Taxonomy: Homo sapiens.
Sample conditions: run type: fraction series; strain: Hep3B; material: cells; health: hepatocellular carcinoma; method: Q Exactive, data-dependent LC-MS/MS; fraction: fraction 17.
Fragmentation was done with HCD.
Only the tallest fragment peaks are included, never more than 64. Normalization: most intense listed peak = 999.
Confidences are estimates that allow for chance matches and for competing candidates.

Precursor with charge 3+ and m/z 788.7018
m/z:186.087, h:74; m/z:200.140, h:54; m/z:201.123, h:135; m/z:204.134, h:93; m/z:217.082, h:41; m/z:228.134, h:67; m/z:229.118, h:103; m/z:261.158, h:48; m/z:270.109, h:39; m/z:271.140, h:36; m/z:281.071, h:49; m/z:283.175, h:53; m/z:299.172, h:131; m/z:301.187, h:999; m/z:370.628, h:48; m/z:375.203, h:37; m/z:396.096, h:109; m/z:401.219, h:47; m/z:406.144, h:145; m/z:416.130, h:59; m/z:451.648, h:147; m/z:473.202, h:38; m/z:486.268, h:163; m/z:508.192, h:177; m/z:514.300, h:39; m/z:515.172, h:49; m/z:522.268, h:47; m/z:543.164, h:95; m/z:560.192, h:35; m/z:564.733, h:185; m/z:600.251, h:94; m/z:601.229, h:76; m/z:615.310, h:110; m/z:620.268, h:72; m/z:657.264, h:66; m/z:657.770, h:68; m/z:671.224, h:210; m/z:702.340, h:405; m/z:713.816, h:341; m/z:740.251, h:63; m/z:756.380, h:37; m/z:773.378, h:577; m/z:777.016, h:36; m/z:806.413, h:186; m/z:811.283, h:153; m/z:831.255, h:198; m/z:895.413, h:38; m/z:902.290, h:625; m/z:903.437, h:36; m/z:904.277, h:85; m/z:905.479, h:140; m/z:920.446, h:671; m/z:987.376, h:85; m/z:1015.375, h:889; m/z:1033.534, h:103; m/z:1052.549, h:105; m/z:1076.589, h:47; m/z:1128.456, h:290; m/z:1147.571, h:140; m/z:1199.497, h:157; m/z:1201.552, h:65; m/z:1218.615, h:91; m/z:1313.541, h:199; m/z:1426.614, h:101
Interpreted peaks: y2 (204.134), y3 (301.187), y5 (486.268), y6 (615.310), y7 (702.340), y8 (773.378), y9 (920.446), y10 (1033.534), y11 (1147.571), y12 (1218.615), b4 (560.192), y3-H2O (283.175), b5-NH3 (671.224), b6-NH3 (831.255), b6-NH3²⁺ (416.130), b7-NH3 (902.290), b7-NH3²⁺ (451.648), b8-NH3 (1015.375), b8-NH3²⁺ (508.192), b9-NH3 (1128.456), b9-NH3²⁺ (564.733), b10-NH3 (1199.497), b10-NH3²⁺ (600.251), b11-NH3 (1313.541), b12-NH3 (1426.614), b12-NH3²⁺ (713.816), int. AN (186.087), int. NL-CO (200.140), int. SE (217.082), int. NL (228.134), int. LF (261.158), int. LAN (299.172), int. NLF (375.203)
Top hit: C[+57.0215]HDFQC[+57.0215]ALLANLFASEGQPGK at M+1
Assignment confidence: 0.90
PTMs: carbamidomethylation on C1 and carbamidomethylation on C6 | Backbone bonds with an ion: 11 of 20 | Protein: Ester hydrolase C11orf54 (C11orf54, Q9H0W9) | Position in protein: 149-169 | Taxon: Homo sapiens | Neutral mass: 2363.084 Da (M+1 peak)